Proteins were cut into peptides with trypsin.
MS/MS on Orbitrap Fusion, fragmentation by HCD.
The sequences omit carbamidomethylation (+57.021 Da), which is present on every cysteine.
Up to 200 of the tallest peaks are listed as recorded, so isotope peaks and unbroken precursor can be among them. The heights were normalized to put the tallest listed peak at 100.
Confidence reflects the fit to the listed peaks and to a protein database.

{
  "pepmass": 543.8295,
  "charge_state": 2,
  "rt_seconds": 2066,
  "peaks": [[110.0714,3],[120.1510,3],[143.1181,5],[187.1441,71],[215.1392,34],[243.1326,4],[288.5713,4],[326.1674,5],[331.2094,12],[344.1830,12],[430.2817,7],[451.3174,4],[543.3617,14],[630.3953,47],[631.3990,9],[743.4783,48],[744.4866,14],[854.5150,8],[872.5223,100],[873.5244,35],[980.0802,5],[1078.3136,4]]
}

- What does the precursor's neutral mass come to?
  Mass (neutral) 1085.644 Da, computed as (m/z − 1.00728) × 2.

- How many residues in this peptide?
  It has 10 residues.

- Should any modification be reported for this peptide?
  The answer is no.

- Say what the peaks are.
  331.21 -> y3+; 430.28 -> y4+; 630.40 -> y6+; 743.48 -> y7+; 872.52 -> y8+; 215.14 -> b2+; 344.18 -> b3+; 854.52 -> y8-H2O+; 187.14 -> a2+; 243.13 -> internal LE; 631.40 -> y6+ M+1; 744.49 -> y7+ M+1; 873.52 -> y8+ M+1

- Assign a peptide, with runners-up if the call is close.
  TLELSLVGVR
Posterior probability: 0.99